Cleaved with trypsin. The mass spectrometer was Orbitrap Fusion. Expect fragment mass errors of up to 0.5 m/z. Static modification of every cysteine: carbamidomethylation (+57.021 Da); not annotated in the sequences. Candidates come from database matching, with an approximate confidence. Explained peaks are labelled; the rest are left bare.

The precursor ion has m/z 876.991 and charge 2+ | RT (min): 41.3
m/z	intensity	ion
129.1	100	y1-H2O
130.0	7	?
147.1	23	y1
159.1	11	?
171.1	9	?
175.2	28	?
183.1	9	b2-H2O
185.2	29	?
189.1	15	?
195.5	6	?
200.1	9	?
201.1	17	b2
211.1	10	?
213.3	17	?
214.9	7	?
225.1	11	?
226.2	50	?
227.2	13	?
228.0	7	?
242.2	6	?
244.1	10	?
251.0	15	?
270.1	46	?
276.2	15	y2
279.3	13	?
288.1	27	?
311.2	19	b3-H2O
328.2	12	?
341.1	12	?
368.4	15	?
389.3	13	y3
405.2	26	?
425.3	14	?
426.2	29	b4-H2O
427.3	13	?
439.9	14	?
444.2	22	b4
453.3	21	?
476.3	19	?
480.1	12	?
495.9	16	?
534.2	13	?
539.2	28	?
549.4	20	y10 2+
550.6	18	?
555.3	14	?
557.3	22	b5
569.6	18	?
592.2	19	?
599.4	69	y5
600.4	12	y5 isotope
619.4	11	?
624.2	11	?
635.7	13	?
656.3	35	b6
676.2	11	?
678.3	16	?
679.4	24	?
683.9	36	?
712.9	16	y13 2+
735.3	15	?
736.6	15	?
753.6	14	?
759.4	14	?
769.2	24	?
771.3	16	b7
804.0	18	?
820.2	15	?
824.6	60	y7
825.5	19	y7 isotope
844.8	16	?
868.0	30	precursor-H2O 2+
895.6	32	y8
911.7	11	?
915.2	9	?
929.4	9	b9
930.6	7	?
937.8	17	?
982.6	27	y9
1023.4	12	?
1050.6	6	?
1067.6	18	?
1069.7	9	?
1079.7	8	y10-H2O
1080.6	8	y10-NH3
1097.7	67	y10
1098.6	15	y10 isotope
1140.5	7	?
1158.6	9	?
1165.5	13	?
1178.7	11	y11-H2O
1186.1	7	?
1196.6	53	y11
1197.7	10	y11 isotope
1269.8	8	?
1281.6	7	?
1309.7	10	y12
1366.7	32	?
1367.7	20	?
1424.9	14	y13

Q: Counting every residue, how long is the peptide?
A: Residues: 16.

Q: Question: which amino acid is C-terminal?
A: K (lysine).

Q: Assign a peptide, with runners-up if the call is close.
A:
1. EAKDLVDSAPKPLLEK	99%